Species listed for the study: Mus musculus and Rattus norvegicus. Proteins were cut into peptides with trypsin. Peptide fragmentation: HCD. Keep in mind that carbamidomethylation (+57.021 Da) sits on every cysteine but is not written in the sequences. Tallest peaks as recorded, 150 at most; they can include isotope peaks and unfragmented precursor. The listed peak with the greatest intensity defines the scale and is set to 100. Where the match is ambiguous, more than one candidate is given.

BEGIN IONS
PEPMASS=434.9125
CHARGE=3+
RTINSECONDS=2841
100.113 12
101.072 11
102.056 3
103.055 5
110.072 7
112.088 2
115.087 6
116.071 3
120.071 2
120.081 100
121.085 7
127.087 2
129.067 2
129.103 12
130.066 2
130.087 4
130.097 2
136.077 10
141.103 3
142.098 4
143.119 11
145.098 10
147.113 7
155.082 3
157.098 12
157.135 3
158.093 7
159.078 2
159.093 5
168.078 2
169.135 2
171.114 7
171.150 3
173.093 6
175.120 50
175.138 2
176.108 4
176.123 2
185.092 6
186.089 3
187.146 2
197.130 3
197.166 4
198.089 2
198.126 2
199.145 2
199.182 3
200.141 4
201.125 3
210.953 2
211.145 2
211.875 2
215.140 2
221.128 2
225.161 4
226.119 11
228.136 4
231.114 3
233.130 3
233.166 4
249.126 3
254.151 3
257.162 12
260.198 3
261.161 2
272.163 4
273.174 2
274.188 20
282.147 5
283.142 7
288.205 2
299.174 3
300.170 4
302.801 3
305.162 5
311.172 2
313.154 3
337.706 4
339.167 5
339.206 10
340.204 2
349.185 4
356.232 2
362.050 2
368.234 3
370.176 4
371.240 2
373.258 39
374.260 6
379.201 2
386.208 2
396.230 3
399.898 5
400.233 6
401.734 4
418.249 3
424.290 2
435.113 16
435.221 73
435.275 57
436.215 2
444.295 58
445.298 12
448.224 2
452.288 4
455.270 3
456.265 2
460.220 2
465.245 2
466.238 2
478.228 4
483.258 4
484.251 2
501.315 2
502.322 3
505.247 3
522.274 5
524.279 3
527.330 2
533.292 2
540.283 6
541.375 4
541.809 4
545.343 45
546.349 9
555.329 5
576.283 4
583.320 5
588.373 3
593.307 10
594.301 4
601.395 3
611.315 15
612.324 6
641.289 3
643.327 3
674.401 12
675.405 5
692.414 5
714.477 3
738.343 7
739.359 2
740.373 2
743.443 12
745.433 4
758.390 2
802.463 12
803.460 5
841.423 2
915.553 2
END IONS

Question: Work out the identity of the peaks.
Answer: 175.12 (y1), 274.19 (y2), 373.26 (y3), 444.30 (y4), 545.34 (y5), 273.17 (y5++), 692.41 (y6), 185.09 (b2), 313.15 (b3), 370.18 (b4), 483.26 (b5), 540.28 (b6), 611.32 (b7), 758.39 (b8), 158.09 (y1-NH3), 257.16 (y2-NH3), 356.23 (y3-NH3), 527.33 (y5-H2O), 674.40 (y6-H2O), 337.71 (y6-H2O++), 745.43 (y7-H2O), 802.46 (y8-H2O), 401.73 (y8-H2O++), 915.55 (y9-H2O), 465.25 (b5-H2O), 466.24 (b5-NH3), 522.27 (b6-H2O), 593.31 (b7-H2O), 740.37 (b8-H2O), 841.42 (b9-H2O), 157.10 (a2), 583.32 (a7), 129.07 (GA internal), 143.12 (GL-CO internal), 145.10 (TA-CO internal), 155.08 (TA-H2O internal), 171.11 (GL internal), 171.15 (VV-CO internal), 173.09 (TA internal), 186.09 (QG internal), 198.13 (PQ-CO internal), 199.15 (VV internal), 221.13 (FT-CO internal), 226.12 (PQ internal), 228.14 (GLG internal), 231.11 (FT-H2O internal), 249.13 (FT internal), 254.15 (TAV-H2O internal), 272.16 (TAV internal), 283.14 (PQG internal), 299.17 (QGL internal), 101.07 (imm(Q)), 112.09 (imm(R-NH3)), 120.08 (imm(F)), 121.09 (imm(F) iso1), 176.12 (y1 iso1), 374.26 (y3 iso1), 445.30 (y4 iso1), 546.35 (y5 iso1), 675.41 (y6-H2O iso1), 803.46 (y8-H2O iso1)

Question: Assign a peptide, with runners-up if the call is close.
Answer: SPQGLGAFTAVVR (0.99)

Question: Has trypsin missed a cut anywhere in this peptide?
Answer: None.

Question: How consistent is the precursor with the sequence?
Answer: Calculated m/z 434.9103 implies an error of +5.0 ppm.

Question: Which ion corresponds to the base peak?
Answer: m/z 120.081 is imm(F): the immonium ion of phenylalanine.